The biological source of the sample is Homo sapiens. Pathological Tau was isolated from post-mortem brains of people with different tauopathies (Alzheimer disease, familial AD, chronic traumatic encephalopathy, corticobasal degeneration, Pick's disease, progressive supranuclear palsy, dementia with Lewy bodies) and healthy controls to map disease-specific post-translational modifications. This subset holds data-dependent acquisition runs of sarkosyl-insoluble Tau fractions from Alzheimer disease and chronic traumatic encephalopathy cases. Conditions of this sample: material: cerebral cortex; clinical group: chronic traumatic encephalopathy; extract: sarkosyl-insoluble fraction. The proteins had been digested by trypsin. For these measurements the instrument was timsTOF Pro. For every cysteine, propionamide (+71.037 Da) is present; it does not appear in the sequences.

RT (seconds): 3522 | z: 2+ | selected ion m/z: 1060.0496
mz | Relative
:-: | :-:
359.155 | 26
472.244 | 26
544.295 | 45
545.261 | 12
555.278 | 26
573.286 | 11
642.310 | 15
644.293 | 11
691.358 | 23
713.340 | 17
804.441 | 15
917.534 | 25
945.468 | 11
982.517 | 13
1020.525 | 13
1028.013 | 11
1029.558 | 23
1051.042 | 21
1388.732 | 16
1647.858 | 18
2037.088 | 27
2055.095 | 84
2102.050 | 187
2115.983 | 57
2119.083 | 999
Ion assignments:
544.295 y4
691.358 y5
804.441 y6
917.534 y7
1388.732 y11
1647.858 y14
359.155 b3
472.244 b4
573.286 b5
555.278 b5-18
642.310 b6-18
713.340 b7-18
1051.042 prec-18^2
2119.083 prec
Shortlist:
1. QTEITSATQNQLLFHM[Oxidation]LK (probable, 90%)
Chemical formula: C92H151N25O30S
Backbone bonds with an ion: 8 of 17
Protein's organism: Homo sapiens